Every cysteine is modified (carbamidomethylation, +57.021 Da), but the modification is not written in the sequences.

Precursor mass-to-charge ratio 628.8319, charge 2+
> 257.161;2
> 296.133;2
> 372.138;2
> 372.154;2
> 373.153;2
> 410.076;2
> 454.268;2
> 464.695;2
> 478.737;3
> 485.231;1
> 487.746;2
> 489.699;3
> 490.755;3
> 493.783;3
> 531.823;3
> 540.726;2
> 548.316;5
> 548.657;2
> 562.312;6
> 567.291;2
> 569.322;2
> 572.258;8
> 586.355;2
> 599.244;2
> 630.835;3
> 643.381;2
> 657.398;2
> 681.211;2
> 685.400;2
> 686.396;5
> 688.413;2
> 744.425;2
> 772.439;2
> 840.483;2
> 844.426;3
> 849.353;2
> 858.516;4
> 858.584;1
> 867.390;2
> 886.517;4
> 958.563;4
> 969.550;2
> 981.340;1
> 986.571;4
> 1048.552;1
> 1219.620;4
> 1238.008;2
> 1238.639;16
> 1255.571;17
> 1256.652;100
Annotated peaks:
m/z 372.154: y3+
m/z 485.231: y4+
m/z 493.783: b10++
m/z 562.312: b11++
m/z 572.258: y5+
m/z 685.400: b7+
m/z 772.439: b8+
m/z 958.563: a10+
m/z 969.550: b10-NH3+
m/z 986.571: b10+
m/z 1256.652: prec+
ID: RLGSTAVSITHD
Assignment confidence: moderate, 75%
Alternative assignments: anything else, very weak, 25%

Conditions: Organism(s): Caulobacter vibrioides NA1000. Recorded for this sample: strain: NA1000; medium: PYE. The proteins underwent trypsin digestion. Note that the instrument was timsTOF Pro.